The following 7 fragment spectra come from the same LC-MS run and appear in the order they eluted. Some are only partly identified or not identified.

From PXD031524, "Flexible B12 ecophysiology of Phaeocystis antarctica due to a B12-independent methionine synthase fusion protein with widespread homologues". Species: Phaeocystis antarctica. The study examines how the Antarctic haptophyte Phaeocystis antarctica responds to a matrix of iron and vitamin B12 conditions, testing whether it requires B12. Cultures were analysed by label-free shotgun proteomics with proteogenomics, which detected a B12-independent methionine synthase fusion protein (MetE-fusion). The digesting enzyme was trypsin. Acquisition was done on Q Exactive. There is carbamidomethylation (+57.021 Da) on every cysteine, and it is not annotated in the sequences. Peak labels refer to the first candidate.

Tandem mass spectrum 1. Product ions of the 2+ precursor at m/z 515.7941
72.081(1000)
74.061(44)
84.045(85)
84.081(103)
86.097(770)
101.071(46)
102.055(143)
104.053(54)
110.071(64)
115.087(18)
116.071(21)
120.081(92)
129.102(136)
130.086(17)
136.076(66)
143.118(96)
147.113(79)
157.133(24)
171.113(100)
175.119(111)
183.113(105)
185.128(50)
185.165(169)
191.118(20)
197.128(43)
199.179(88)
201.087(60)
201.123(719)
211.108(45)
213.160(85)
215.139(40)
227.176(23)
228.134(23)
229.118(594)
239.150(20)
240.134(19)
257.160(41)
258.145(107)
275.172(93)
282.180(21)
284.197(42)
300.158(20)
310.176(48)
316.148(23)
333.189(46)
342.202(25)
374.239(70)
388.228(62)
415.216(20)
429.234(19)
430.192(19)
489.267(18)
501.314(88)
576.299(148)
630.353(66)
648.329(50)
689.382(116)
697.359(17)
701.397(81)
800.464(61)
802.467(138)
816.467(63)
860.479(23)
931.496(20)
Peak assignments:
| m/z | ion |
|---|---|
| 175.119 | y1+ |
| 388.228 | y4+ |
| 501.314 | y5+ |
| 630.353 | y6+ |
| 701.397 | y7+ |
| 800.464 | y8+ |
| 229.118 | b2+ |
| 211.108 | b2-H2O+ |
| 310.176 | b3-H2O+ |
| 102.055 | a1+ |
| 201.123 | a2+ |
| 143.118 | VA-CO internal |
| 157.133 | LA-CO internal |
| 171.113 | VA internal |
| 185.128 | LA internal |
| 201.087 | AE internal |
| 72.081 | imm V |
| 84.045 | imm E-H2O |
| 86.097 | imm L/I |
What it could be:
1) EVVAELAAAR with an M+2 precursor (very high, 99%)
Chemical formula: C44H77N13O15
Bonds covered: 6 of 9
Protein match: E1 ubiquitin-activating enzyme (PANT1444_LOCUS20518, A0A7S0I4P3)
Precursor neutral mass: 1029.574 Da (M+2 peak)

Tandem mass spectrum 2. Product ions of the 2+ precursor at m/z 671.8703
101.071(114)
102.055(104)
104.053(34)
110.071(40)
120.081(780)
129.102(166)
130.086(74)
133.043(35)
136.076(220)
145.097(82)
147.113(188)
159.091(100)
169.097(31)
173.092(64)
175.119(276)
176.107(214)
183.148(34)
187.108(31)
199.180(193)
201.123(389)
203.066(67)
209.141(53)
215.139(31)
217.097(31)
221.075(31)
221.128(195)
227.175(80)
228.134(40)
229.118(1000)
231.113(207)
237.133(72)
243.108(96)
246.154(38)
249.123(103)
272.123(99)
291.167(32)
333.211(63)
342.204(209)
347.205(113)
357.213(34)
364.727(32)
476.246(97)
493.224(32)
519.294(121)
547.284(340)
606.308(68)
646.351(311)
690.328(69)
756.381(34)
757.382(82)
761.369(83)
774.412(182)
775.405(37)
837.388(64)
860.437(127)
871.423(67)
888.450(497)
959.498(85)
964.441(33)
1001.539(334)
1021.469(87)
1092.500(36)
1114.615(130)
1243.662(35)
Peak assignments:
| m/z | ion |
|---|---|
| 147.113 | y1+ |
| 646.351 | y6+ |
| 775.405 | y7+ |
| 888.450 | y8+ |
| 1001.539 | y9+ |
| 1114.615 | y10+ |
| 229.118 | b2+ |
| 342.204 | b3+ |
| 129.102 | y1-H2O+ |
| 130.086 | y1-NH3+ |
| 757.382 | y7-H2O+ |
| 871.423 | y8-NH3+ |
| 102.055 | a1+ |
| 201.123 | a2+ |
| 104.053 | imm M |
What it could be:
1) EVLLP[Oxidation]EPM[Oxidation]AIAK (high, 85%)
Chemical formula: C60H103N13O19S
Bonds covered: 6 of 11
Protein match: Uncharacterized protein (PANT1444_LOCUS1349, A0A7S0DZ20)
Precursor neutral mass: 1341.726 Da

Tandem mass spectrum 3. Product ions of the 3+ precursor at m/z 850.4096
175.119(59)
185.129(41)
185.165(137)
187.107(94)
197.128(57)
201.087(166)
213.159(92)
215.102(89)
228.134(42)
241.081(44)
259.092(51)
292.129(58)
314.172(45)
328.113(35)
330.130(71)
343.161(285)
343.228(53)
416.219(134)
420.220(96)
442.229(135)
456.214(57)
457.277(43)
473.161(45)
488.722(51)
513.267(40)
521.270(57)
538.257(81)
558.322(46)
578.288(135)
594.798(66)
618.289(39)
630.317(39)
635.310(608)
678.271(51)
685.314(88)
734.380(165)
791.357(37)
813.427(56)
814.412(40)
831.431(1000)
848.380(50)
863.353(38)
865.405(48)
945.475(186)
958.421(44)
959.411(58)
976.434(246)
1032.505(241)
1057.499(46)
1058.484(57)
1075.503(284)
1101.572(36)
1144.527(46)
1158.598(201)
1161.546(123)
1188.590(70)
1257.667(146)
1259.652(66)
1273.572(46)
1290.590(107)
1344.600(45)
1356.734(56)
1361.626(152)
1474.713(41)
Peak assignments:
| m/z | ion |
|---|---|
| 175.119 | y1+ |
| 791.357 | y6+ |
| 1075.503 | y9+ |
| 538.257 | y9++ |
| 1188.590 | y10+ |
| 594.798 | y10++ |
| 814.412 | y14++ |
| 618.289 | b6+ |
| 1361.626 | b13+ |
| 1474.713 | b14+ |
| 201.087 | y3-H2O++ |
| 1057.499 | y9-H2O+ |
| 1058.484 | y9-NH3+ |
| 1344.600 | b13-NH3+ |
What it could be:
1) W[Dioxidation]VGSGVGCSKVPDLQGVQLMEDR (very low, 35%)
Precursor neutral mass: 2548.207 Da

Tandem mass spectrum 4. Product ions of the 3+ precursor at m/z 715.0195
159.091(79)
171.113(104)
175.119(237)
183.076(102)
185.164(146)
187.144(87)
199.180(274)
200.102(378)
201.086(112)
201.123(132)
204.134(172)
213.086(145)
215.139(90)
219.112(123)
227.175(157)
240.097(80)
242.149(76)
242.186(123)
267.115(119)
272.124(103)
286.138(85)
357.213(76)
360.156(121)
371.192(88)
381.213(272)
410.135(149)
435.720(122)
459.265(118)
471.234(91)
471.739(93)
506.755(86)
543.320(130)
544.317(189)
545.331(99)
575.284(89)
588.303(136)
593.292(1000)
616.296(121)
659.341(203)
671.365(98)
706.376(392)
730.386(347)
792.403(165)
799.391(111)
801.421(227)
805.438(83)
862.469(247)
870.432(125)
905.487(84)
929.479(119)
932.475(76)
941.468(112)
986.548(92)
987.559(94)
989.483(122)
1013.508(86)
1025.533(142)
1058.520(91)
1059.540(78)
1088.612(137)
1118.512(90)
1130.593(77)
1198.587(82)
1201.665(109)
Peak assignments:
| m/z | ion |
|---|---|
| 175.119 | y1+ |
| 575.284 | y5+ |
| 799.391 | b7+ |
| 870.432 | b8+ |
| 435.720 | b8++ |
| 941.468 | b9+ |
| 471.234 | b9++ |
| 506.755 | b10++ |
| 471.739 | b9++ 13C |
What it could be:
1) RAELEAQ[Deamidated]AAAAEERAAEEAR (low, 60%)
Precursor neutral mass: 2142.037 Da

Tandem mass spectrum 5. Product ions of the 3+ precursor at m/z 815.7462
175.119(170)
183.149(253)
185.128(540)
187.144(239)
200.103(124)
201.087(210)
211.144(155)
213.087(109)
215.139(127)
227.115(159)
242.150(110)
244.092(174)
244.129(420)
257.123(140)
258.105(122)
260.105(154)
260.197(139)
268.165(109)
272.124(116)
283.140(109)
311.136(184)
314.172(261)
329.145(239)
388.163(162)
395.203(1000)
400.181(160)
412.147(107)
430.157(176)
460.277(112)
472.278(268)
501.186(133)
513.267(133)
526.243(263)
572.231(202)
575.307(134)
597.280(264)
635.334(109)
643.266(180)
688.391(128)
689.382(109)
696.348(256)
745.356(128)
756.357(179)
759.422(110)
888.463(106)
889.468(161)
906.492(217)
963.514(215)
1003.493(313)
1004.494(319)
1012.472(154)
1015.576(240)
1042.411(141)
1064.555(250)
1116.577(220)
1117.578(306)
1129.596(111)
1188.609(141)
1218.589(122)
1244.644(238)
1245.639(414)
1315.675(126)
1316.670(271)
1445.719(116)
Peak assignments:
| m/z | ion |
|---|---|
| 227.115 | y2+ |
| 395.203 | y4+ |
| 526.243 | y5+ |
| 597.280 | y6+ |
| 696.348 | y7+ |
| 906.492 | y9+ |
| 963.514 | y10+ |
| 1064.555 | y11+ |
| 244.092 | b3+ |
| 430.157 | b5+ |
| 501.186 | b6+ |
| 572.231 | b7+ |
| 643.266 | b8+ |
| 756.357 | b9+ |
| 1012.472 | b12+ |
| 412.147 | b5-H2O+ |
| 257.123 | ANA internal |
| 268.165 | GPI internal |
| 329.145 | ADAA internal |
What it could be:
1) AGDADAAALANAQQLTGPIVAMPAAH (very high, 99%)
Chemical formula: C104H169N31O35S
Bonds covered: 15 of 25
Protein match: 60S ribosomal protein L13 (PANT1444_LOCUS20532, A0A7S0I4P0)
Precursor neutral mass: 2444.217 Da

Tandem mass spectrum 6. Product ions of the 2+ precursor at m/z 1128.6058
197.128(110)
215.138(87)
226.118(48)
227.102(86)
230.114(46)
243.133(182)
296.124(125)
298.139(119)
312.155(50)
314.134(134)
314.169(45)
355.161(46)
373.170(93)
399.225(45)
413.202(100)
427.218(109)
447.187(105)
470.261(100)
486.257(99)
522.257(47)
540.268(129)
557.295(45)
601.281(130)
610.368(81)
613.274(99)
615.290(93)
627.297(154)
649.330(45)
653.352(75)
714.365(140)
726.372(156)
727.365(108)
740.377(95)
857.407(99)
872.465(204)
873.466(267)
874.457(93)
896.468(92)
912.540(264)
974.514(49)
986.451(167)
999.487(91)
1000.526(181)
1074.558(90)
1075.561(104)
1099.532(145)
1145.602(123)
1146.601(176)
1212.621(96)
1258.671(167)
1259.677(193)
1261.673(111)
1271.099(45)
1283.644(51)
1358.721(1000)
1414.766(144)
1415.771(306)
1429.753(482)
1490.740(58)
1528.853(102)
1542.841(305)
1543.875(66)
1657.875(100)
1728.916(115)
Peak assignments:
| m/z | ion |
|---|---|
| 872.465 | y7+ |
| 1074.558 | y9+ |
| 1145.602 | y10+ |
| 1258.671 | y11+ |
| 1414.766 | y13+ |
| 197.128 | b2+ |
| 312.155 | b3+ |
| 413.202 | b4+ |
| 726.372 | b7+ |
| 896.468 | b9+ |
| 873.466 | y7+ 13C |
| 1075.561 | y9+ 13C |
| 1146.601 | y10+ 13C |
| 1259.677 | y11+ 13C |
| 1415.771 | y13+ 13C |
What it could be:
1) VPDTLAELGVLATTPQCNIIK with an M+3 precursor (moderate, 70%)
2) VPDTLAELGVLATTPQCN[Deamidated]IIK with an M+2 precursor (very low, 15%)
3) VPDTLAELGVLATTPQ[Deamidated]CNIIK with an M+2 precursor (very low, 5%)
Protein match: Isocitrate dehydrogenase (NADP(+)) (PANT1444_LOCUS1262, A0A7S0H6H7)
Precursor neutral mass: 2255.197 Da (M+3 peak)

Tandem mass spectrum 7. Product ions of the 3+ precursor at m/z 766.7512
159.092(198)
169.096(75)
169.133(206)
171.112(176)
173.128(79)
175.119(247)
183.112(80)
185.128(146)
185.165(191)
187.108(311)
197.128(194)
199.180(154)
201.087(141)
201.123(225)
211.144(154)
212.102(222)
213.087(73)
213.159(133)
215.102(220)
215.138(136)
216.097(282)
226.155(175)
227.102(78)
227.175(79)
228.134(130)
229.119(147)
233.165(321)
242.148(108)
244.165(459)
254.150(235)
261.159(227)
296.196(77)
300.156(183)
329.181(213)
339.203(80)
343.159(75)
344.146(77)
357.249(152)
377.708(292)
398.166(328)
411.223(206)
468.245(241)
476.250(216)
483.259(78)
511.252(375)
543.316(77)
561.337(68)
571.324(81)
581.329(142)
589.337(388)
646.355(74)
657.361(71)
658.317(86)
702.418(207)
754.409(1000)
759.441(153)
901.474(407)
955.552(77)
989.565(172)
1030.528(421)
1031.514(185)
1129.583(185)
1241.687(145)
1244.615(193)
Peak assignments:
| m/z | ion |
|---|---|
| 244.165 | y2+ |
| 357.249 | y3+ |
| 543.316 | y5+ |
| 657.361 | y6+ |
| 329.181 | y6++ |
| 754.409 | y7+ |
| 377.708 | y7++ |
| 901.474 | y8+ |
| 1030.528 | y9+ |
| 1129.583 | y10+ |
| 1244.615 | y11+ |
| 261.159 | b2+ |
| 476.250 | b4+ |
| 589.337 | b5+ |
| 702.418 | b6+ |
| 759.441 | b7+ |
| 955.552 | b9+ |
| 226.155 | y2-H2O+ |
| 571.324 | b5-H2O+ |
| 233.165 | a2+ |
| 561.337 | a5+ |
| 169.133 | PV-CO internal |
| 171.112 | IG internal |
| 173.128 | IS-CO internal |
| 183.112 | IS-H2O internal |
| 187.108 | VD-CO internal |
| 197.128 | PV internal |
| 199.180 | II-CO internal |
| 201.123 | IS internal |
| 211.144 | LP internal |
| 212.102 | PN internal |
| 215.102 | VD internal |
| 216.097 | SQ internal |
| 227.175 | II internal |
| 229.119 | VE internal |
| 242.148 | QI internal |
| 254.150 | GPV internal |
| 296.196 | PVV internal |
| 300.156 | GEL internal |
| 344.146 | DVE internal |
| 398.166 | PNGE internal |
| 411.223 | PVVD internal |
| 511.252 | PNGEL internal |
What it could be:
1) FISQIIGPVVDVEFPNGELPK (very high, 99%)
Chemical formula: C108H168N24O31
Bonds covered: 15 of 20
Protein match: ATP synthase subunit beta (atpB, G9FI98)
Precursor neutral mass: 2297.232 Da